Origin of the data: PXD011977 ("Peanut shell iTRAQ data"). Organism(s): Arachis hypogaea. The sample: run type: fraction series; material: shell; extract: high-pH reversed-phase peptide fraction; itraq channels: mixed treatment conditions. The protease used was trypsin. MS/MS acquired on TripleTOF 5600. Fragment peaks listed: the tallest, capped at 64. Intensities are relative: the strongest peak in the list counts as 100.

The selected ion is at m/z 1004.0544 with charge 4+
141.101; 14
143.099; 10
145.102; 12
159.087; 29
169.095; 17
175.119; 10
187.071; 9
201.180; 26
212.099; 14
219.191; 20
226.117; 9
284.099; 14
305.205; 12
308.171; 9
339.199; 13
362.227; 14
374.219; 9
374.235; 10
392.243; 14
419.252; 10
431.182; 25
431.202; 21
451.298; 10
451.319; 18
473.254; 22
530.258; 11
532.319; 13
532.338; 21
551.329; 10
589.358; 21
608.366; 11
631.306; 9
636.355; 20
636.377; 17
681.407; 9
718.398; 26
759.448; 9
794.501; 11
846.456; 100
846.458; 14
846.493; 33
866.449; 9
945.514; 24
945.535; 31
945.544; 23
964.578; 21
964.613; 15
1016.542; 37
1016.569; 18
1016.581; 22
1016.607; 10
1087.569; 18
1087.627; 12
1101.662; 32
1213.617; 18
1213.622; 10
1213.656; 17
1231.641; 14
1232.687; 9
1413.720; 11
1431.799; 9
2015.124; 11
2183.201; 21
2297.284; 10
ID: [iTRAQ8plex]-GGLGEQVAASGISVWNPAFDVTPAGLIHGIITEK[iTRAQ8plex] (99%)
Mods: an iTRAQ 8-plex tag on the N-terminus and an iTRAQ 8-plex tag on K34
Elemental formula: C168[13C]14H290N46[15N]2O53
Monoisotopic mass: 4012.1883 Da
Intensity explained: 34%
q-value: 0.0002
Observed mass: 4012.188 Da
Stretches of unproven order: A9-G11, I12-S13, V14-W15, P17-A18, F19-I27, G29-I30, T32-E33
Labelled peaks: {"int PAG": 226.117, "int IHG": 308.171, "int PAGL": 339.199, "b1": 362.227, "b2": 419.252, "y1": 451.319, "int PAFDV": 530.258, "b3": 532.338, "y7++": 551.329, "b4": 589.358, "int PAFDVT": 631.306, "y3": 681.407, "b5": 718.398, "y4": 794.501, "b6": 846.458, "b7": 945.535, "y6": 964.613, "b8": 1016.569, "y7": 1101.662, "b11-H2O": 1213.656, "b11": 1231.641, "b13": 1431.799, "y16": 2015.124, "y18": 2183.201, "y19": 2297.284}